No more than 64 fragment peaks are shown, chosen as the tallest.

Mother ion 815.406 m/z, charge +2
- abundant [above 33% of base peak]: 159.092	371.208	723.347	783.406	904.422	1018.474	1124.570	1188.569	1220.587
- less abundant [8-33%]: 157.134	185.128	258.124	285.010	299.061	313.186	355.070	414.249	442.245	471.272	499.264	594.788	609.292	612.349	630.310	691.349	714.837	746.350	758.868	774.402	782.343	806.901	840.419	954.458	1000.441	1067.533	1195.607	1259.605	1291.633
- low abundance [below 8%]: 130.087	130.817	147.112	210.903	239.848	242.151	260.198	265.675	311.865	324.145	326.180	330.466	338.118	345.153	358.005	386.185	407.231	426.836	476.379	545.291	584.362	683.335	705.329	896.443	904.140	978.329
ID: LAWAGLNGTHSDM(ox)LK
Confidence: 0.99
Other possibilities: none close
Mods: oxidation on M13
Calculated monoisotopic mass: 1628.7981 Da
Cleavages seen: 13 of 14
Protein match: Mitogen-activated protein kinase kinase kinase 19 (MAP3K19, Q56UN5)
Species: Homo sapiens
Neutral mass: 1628.797 Da
Order taken from the database: S11-D12
Labelled peaks:
- 147.11: y_1+
- 260.20: y_2+
- 407.23: y_3+
- 609.29: y_5+
- 746.35: y_6+
- 904.42: y_8+
- 1018.47: y_9+
- 1188.57: y_11+
- 594.79: y_11++
- 1259.61: y_12+
- 630.31: y_12++
- 723.35: y_13++
- 758.87: y_14++
- 185.13: b_2+
- 371.21: b_3+
- 442.25: b_4+
- 499.26: b_5+
- 612.35: b_6+
- 783.41: b_8+
- 130.09: y_1-NH3+
- 545.29: y_5-CH4SO+
- 840.42: y_8-CH4SO+
- 954.46: y_9-CH4SO+
- 1000.44: y_9-H2O+
- 1124.57: y_11-CH4SO+
- 1195.61: y_12-CH4SO+
- 691.35: y_13-CH4SO++
- 714.84: y_13-NH3++
- 157.13: a_2+
- 414.25: a_4+
- 471.27: a_5+
- 806.90: prec-NH3++
- 242.15: int AGL
- 258.12: int AW
- 386.19: int AWAG
- 159.09: immonium W

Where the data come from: The analysed material came from Homo sapiens. The peptides come from proteins digested with trypsin. Dissociation method: HCD.